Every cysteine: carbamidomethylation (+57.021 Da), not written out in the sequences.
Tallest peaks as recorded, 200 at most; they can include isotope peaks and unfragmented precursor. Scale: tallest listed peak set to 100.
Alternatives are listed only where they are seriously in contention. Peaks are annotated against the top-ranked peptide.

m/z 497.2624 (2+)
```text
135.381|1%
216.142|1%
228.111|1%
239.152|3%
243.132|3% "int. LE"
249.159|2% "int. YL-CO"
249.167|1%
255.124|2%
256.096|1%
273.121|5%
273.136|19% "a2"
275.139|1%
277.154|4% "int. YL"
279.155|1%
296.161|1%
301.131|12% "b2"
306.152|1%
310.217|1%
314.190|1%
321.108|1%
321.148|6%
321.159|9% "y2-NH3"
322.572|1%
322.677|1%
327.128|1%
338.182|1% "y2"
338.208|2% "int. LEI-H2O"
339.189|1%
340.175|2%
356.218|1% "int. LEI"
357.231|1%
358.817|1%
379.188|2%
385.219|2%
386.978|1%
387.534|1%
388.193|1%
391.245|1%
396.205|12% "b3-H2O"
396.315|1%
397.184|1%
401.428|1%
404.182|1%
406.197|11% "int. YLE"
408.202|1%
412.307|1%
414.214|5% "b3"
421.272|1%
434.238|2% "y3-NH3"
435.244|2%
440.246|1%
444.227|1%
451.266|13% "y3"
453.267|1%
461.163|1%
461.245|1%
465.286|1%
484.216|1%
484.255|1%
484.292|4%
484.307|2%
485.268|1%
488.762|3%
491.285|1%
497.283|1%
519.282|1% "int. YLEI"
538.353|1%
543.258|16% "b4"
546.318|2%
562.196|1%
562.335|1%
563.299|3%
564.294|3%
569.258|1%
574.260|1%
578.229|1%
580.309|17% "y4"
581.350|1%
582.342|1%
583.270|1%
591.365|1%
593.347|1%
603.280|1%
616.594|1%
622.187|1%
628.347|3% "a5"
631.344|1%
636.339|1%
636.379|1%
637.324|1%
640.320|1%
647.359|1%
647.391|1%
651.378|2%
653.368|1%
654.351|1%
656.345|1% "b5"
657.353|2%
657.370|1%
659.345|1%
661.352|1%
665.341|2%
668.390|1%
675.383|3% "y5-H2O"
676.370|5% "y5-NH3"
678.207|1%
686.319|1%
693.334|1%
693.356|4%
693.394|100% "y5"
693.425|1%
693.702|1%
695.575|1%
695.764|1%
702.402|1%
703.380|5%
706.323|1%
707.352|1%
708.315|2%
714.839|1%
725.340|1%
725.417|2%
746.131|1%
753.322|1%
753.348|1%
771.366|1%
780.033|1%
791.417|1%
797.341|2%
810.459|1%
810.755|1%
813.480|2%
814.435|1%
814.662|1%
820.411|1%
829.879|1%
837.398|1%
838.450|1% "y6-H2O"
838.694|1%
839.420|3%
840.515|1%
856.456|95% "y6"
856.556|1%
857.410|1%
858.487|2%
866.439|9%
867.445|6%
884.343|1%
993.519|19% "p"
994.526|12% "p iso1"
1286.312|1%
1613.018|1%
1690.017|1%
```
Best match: HYLEIYR, firm, 99%
Theoretical neutral mass: 992.5080 Da; Error: +2.3 ppm; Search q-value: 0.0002; Precursor neutral mass: 992.510 Da

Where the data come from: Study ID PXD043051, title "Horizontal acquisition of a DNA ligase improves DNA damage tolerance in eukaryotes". Species of origin: Adineta vaga. Protease used: trypsin. The peptides were measured on timsTOF Pro.